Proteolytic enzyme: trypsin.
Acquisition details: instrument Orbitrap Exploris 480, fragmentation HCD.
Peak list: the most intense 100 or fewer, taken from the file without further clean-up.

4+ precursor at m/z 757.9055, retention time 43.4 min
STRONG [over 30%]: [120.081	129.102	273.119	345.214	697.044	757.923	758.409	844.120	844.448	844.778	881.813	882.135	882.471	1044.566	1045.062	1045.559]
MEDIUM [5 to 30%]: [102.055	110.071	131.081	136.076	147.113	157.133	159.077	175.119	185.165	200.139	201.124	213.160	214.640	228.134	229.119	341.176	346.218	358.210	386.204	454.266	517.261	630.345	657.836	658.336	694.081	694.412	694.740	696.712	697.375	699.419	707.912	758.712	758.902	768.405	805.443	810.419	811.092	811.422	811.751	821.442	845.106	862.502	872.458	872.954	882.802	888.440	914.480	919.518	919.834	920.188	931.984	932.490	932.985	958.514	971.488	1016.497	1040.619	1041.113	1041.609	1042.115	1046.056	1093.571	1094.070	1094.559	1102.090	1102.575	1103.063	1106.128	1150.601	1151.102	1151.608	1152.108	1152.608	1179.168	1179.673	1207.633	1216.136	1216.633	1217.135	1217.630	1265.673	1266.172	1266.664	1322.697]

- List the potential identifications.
  TGNILVEVDPKYFRPAEVEQLLGDPTK
Probability correct: 0.99
Not ruled out: n/a

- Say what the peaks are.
  147.113  y(1)
345.214  y(3)
517.261  y(5)
630.345  y(6)
931.984  y(16)++
1044.566  y(18)++
696.712  y(18)+++
1102.090  y(19)++
1216.136  y(21)++
811.092  y(21)+++
1265.673  y(22)++
844.120  y(22)+++
881.813  y(23)+++
919.518  y(24)+++
159.077  b(2)
273.119  b(3)
386.204  b(4)
129.102  y(1)-H2O
768.405  y(14)-NH3++
1093.571  y(19)-NH3++
1207.633  y(21)-NH3++
131.081  a(2)
358.210  a(4)
102.055  imm E
120.081  imm F
136.076  imm Y
346.218  y(3) M+1
697.044  y(18)+++ M+1
697.375  y(18)+++ M+2
811.422  y(21)+++ M+1
811.751  y(21)+++ M+2
844.448  y(22)+++ M+1
844.778  y(22)+++ M+2
845.106  y(22)+++ M+3
932.490  y(16)++ M+1
932.985  y(16)++ M+2
1045.062  y(18)++ M+1
1045.559  y(18)++ M+2
1046.056  y(18)++ M+3
1094.070  y(19)-NH3++ M+1
1216.633  y(21)++ M+1
1217.135  y(21)++ M+2
1217.630  y(21)++ M+3
1266.172  y(22)++ M+1
1266.664  y(22)++ M+2

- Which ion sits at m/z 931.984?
  Ion: y(16)++. m/z: 931.984. Corresponds to the last 16 residues (YFRPAEVEQLLGDPTK), charge 2+.